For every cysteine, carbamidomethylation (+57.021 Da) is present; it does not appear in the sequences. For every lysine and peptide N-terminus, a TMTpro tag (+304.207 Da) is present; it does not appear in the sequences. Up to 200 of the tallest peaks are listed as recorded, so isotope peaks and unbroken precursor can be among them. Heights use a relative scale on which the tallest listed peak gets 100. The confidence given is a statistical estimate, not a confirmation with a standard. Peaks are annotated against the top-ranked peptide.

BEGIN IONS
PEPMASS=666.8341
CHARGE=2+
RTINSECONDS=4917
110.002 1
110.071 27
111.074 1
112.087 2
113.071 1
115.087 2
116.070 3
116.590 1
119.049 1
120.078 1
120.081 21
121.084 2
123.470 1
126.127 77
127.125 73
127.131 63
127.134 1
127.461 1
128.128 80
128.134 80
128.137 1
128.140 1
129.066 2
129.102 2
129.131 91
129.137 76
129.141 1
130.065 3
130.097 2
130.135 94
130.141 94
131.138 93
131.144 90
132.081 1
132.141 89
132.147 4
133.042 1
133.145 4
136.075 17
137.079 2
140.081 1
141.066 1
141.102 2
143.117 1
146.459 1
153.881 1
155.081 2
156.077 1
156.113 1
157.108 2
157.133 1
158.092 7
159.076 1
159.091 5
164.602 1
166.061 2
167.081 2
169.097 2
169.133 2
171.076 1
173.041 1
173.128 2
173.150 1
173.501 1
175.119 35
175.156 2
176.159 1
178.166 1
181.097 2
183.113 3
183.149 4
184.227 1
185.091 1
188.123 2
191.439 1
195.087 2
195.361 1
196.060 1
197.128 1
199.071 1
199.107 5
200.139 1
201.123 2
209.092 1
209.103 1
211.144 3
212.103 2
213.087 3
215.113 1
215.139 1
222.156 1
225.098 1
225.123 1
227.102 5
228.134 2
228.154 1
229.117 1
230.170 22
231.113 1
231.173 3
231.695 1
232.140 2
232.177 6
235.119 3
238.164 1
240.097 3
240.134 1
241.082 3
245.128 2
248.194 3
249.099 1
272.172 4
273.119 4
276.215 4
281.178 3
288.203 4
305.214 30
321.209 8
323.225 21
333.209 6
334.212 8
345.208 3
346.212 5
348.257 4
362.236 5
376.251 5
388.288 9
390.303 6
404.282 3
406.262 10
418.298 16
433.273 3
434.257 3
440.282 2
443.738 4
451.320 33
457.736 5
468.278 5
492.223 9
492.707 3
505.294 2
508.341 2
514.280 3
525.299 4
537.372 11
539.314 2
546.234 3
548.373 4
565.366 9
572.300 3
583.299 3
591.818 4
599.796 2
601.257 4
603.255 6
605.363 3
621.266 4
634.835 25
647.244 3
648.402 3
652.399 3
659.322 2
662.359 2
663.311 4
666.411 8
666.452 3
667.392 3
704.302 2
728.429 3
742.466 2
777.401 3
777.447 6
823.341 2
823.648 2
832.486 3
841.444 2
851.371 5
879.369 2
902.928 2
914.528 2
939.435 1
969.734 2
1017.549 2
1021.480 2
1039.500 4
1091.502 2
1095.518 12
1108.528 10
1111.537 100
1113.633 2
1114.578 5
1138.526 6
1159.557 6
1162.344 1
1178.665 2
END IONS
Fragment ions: [(175.119, "y1 +R"), (492.223, "y4 +MAD"), (621.266, "y5 +E"), (418.298, "b1 +L"), (565.366, "b2 +F"), (841.444, "b4 +M[Oxidation]E"), (157.108, "y1-H2O"), (158.092, "y1-NH3"), (273.119, "y2-NH3"), (603.255, "y5-H2O"), (704.302, "y6-CH4SO"), (851.371, "y7-CH4SO"), (648.402, "b3-CH4SO"), (777.447, "b4-CH4SO"), (390.303, "a1"), (537.372, "a2"), (634.835, "prec-CH4SO++"), (112.087, "R-NH3 immonium"), (120.081, "F immonium"), (305.214, "tag ion"), (126.127, "reporter"), (127.125, "reporter"), (127.131, "reporter"), (127.134, "reporter"), (128.128, "reporter"), (128.134, "reporter"), (128.137, "reporter"), (128.140, "reporter"), (129.131, "reporter"), (129.137, "reporter"), (129.141, "reporter"), (130.135, "reporter"), (130.141, "reporter"), (131.138, "reporter"), (131.144, "reporter"), (132.141, "reporter"), (132.147, "reporter"), (133.145, "reporter"), (121.084, "F immonium isotope")]
Match: LFM[Oxidation]EMADR (98%)
PTMs: oxidation on M3; Theoretical neutral mass: 1331.6538 Da; Precursor error: -0.1 ppm; Matched intensity: 66%; From protein: Alpha-N-acetylgalactosaminidase (Naga, Q9QWR8); Residues whose order the peaks leave open: M5-D7

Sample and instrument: The biological source of the sample is Mus musculus. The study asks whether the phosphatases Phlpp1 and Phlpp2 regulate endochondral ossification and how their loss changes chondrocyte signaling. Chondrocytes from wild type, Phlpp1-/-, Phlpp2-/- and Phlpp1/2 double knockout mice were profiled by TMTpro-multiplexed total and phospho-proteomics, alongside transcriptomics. Sample conditions: material: chondrocytes; extract: total protein (unenriched); fraction: 06. The proteins had been digested by trypsin. Acquisition instrument: Orbitrap Fusion Lumos.